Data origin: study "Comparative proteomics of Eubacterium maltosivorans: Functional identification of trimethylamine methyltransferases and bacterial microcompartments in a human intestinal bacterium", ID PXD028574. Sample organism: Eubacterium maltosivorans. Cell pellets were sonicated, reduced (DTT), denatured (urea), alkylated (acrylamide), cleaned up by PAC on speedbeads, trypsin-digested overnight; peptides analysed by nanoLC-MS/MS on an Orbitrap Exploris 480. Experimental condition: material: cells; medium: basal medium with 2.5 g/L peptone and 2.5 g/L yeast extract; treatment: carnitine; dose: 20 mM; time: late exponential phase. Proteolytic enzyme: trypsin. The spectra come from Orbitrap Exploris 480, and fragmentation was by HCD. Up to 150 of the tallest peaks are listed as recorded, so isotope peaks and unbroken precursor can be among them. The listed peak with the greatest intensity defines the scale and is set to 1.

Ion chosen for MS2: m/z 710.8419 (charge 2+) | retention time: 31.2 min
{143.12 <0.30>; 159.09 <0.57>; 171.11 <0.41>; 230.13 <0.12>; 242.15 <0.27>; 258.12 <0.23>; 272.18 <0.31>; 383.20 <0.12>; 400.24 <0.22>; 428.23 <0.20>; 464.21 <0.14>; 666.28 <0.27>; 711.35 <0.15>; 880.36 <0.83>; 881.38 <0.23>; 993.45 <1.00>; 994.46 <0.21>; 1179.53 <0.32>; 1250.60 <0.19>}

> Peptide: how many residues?
It contains 13 residues.

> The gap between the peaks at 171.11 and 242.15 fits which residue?
The spacing of 71.04 matches alanine (A), whose residue mass is 71.04.

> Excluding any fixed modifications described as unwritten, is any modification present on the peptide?
Modifications to report: none.

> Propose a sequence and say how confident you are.
#1 GLAWIDVSDGEMK (confidence 0.99)

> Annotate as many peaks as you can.
143.12  a2
159.09  W immonium
171.11  b2
230.13  internal AW-28
242.15  b3
258.12  internal AW
400.24  a4
428.23  b4
464.21  y4
666.28  y6
880.36  y8
993.45  y9
994.46  y9 iso1
1179.53  y10
1250.60  y11

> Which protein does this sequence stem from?
Aspartate--tRNA ligase (aspS, A0A4P9CEJ2), residues 356 to 368.

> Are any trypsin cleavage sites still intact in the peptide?
No missed sites.

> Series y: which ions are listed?
y4, y6, y8, y9, y10 and y11.

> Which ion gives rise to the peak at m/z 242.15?
The peak at m/z 242.15 comes from b3, that is, the first 3 residues (GLA), charge 1+.